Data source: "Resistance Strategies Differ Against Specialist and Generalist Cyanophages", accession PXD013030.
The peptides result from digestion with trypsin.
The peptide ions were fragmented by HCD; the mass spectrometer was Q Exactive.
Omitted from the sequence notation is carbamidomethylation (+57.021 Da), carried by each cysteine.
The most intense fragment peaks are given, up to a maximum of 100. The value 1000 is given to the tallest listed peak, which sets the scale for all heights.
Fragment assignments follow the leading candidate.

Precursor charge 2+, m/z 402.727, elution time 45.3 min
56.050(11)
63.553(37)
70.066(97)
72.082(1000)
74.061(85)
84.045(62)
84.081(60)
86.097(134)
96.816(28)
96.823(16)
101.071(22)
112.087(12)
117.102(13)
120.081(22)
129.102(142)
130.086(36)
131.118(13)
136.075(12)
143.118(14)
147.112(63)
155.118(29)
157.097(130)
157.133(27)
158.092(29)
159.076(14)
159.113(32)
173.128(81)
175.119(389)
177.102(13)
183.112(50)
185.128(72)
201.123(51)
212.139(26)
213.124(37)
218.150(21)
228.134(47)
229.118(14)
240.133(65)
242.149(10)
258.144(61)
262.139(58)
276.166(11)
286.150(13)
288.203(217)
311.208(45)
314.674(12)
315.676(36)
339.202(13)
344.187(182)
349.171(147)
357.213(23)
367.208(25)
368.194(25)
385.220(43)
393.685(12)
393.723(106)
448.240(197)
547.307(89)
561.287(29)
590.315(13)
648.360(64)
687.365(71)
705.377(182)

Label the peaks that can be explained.
y1 +K = 147.112; y2 +D = 262.139; y3 +S = 349.171; y4 +V = 448.240; y5 +V = 547.307; y6 +T = 648.360; y7 +G = 705.377; b2 +VG = 157.097; b3 +T = 258.144; b4 +V = 357.213; y1-NH3 = 130.086; y6-H2O++ = 315.676; y7-H2O = 687.365; y7-H2O++ = 344.187; b3-H2O = 240.133; b4-H2O = 339.202; a2 = 129.102; p-H2O++ = 393.723; int. GT = 159.076; int. TV-CO = 173.128; int. TV-H2O = 183.112; int. TV = 201.123; imm. V = 72.082; imm. T = 74.061; imm. K-NH3 = 84.081

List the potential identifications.
VGTVVSDK [secure]